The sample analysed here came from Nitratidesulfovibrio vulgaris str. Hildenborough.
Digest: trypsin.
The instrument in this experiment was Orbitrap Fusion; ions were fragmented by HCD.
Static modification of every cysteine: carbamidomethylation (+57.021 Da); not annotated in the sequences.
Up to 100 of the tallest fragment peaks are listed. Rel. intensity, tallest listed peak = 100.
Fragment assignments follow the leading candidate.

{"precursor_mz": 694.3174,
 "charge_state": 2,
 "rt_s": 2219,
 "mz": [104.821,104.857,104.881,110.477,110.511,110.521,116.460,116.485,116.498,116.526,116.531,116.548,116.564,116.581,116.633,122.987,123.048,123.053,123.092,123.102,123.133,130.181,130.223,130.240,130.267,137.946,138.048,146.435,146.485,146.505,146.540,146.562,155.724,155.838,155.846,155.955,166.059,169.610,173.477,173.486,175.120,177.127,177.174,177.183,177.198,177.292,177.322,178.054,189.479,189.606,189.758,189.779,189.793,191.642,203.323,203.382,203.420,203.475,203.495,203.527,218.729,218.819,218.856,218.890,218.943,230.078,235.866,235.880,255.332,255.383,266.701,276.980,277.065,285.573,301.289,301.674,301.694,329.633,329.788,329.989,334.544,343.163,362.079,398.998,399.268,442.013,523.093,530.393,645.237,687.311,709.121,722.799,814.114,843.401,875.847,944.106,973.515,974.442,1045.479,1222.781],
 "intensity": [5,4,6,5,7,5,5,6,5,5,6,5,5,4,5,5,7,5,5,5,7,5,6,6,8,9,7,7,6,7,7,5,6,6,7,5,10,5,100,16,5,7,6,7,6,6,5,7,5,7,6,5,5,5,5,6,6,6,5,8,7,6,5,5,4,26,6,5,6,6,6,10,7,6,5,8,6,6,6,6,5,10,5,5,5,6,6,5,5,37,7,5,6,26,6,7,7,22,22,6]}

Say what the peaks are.
175.120 = y1 +R, 687.311 = y6, 843.401 = y8 +GV, 974.442 = y9 +M, 1045.479 = y10 +A, 230.078 = b2 +DN, 343.163 = b3 +I

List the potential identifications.
* DNIAMGVPNADDR (confidence 99%)

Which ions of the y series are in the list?
y1, y6, y8, y9 and y10.

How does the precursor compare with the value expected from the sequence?
+0.3 ppm, based on a calculated m/z of 694.3172.

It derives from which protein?
ABC transporter, ATP-binding protein/permease protein (DVU_1017, Q72DB2), residues 617 to 629.

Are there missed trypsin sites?
No site was missed.